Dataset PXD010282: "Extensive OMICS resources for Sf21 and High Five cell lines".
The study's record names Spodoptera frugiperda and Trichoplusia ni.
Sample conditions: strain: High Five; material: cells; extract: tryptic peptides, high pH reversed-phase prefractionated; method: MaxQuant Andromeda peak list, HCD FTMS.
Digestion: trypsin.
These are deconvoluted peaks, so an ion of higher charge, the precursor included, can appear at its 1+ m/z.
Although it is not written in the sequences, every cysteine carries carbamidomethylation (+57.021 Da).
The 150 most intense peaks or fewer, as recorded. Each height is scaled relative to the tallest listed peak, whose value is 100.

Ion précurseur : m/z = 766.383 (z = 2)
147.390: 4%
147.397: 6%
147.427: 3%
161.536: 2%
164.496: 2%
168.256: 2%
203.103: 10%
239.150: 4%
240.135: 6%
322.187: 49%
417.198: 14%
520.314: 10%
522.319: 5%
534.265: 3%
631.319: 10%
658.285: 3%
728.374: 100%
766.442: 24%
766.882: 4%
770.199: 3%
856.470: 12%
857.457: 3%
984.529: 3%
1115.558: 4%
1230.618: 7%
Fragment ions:
y2+ +FR 322.187
y4+ +PD 534.265
y5+ +P 631.319
y6+ +P 728.374
y7+ +K 856.470
y8+ +Q 984.529
y9+ +M 1115.558
b2+ +TT 203.103
b4+ +VD 417.198
b6-H2O+ 658.285
Possible sequences:
1. TTVDMQKPPPDFR | 99%
PTMs: none; Elemental formula: C67H106N18O21S; Calculated mass: 1530.7501 Da; Share of listed intensity explained: 71%; Backbone bonds with an ion: 8 of 12; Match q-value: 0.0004; Precursor neutral mass: 1530.751 Da